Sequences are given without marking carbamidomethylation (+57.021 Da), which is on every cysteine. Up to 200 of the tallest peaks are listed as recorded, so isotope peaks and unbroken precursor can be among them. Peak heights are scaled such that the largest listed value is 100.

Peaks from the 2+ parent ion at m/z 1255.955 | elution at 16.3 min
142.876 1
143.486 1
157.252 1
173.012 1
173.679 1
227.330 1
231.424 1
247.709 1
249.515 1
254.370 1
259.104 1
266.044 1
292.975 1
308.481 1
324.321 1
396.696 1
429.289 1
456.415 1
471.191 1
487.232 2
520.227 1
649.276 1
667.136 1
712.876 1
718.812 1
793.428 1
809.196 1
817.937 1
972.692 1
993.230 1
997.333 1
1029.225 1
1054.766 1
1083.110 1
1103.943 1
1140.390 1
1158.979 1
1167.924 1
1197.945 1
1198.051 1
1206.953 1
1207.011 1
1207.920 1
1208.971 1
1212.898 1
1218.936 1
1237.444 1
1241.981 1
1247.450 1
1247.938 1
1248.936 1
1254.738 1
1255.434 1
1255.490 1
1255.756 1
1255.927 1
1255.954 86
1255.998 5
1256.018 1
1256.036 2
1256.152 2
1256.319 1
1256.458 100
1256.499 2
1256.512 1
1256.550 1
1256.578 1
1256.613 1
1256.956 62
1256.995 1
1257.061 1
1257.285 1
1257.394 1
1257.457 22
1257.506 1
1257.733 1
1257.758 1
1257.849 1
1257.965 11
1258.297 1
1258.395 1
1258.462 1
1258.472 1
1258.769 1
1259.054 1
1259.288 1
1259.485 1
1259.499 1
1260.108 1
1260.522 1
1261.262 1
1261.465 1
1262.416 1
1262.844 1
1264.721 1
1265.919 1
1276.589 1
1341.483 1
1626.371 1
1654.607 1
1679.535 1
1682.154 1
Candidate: NGSLDS(+79.97)PGKQDT(+79.97)EEDEEEDEK (50%); else other (50%)
Observed mass: 2509.895 Da
Annotation: 259.104 -> b3, 520.227 -> y4, 649.276 -> y5, 1206.953 -> precursor-98^2, 1247.450 -> precursor-17^2, 1255.954 -> precursor^2

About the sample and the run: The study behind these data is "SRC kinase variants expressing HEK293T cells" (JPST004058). Species: Homo sapiens. The sample: strain: HEK293T; material: cell lysate; extract: TiO2 phosphopeptide enrichment. The digest was prepared with trypsin.